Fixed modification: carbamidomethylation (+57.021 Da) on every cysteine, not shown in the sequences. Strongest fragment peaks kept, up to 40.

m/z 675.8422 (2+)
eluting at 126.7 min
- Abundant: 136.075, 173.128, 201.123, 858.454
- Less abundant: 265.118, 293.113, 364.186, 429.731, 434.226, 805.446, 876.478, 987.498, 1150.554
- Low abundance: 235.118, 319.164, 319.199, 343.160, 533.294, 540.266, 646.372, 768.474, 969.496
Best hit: SLYEPDLVDTAK
Conf.: 0.99
Runners-up: none close
Mods: none
Molecular formula: C60H95N13O22
Calculated mass: 1349.6715 Da
Intensity explained: 93%
Backbone bonds with an ion: 7 of 11
Source protein: Phosphoglycerate kinase (pgk, Q88D64)
Marked peaks: 136.075: imm. Y | 173.128: a2 | 201.123: b2 | 265.118: internal YE-CO | 293.113: internal YE | 319.199: y3 | 364.186: b3 | 429.731: y8^2+ | 434.226: y4 | 533.294: y5 | 540.266: internal PDLVD | 646.372: y6 | 858.454: y8 | 969.496: y9-H2O | 987.498: y9 | 1150.554: y10

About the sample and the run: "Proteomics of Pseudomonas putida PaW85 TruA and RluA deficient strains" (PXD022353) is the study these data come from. The sample was obtained from Pseudomonas putida KT2440. Sample conditions: strain: PaW85 (KT2440 isogenic); material: whole cells; genotype: rluA deletion; medium: M9 glucose + casamino acids; time: mid-log phase. Digest: trypsin. The spectra were recorded on LTQ Orbitrap XL.